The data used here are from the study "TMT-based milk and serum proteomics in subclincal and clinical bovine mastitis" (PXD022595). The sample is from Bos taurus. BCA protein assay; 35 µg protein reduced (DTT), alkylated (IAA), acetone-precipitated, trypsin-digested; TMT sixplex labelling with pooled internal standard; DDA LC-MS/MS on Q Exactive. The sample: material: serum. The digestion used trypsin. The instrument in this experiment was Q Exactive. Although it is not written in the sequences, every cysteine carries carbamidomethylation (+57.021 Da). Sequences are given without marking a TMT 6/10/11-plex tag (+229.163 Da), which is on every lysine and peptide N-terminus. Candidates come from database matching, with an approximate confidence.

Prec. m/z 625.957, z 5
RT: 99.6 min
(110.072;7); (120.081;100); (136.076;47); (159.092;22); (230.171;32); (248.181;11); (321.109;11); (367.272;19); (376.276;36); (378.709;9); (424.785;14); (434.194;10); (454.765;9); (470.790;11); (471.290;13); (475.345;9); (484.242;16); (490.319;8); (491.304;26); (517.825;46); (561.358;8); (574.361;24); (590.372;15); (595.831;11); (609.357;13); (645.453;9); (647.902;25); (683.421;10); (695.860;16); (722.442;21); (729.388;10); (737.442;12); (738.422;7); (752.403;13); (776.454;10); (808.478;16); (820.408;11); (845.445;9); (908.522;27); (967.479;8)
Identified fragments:
m/z 376.276: y1 +K
m/z 367.272: y2^2+ +K
m/z 424.785: y3^2+ +D
m/z 517.825: y4^2+ +W
m/z 574.361: y5^2+ +L
m/z 647.902: y6^2+ +F
m/z 683.421: y7^2+ +A
m/z 776.454: y9^2+ +DA
m/z 609.357: b3 +IEH
m/z 722.442: b4 +L
m/z 908.522: b5 +W
m/z 454.765: b5^2+
m/z 595.831: b8^2+ +PQG
m/z 845.445: b13^2+
m/z 729.388: b11-H2O^2+
m/z 110.072: Imm-H
m/z 120.081: Imm-F
m/z 159.092: Imm-W
m/z 230.171: cleaved tag
Top candidate: IEHLWPQGPSTVDAAFLWDKK
Reliability: 0.99
Alternative assignments: -
PTMs: only the fixed ones
Monoisotopic mass: 3124.7318 Da
Cleavages seen: 13 of 20
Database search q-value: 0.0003
Protein: Hemopexin (HPX, Q3SZV7)
Residues: 290-310
Protein's organism: Bos taurus
Residues the ladder does not order: I1-H3, P6-G8, P9-V12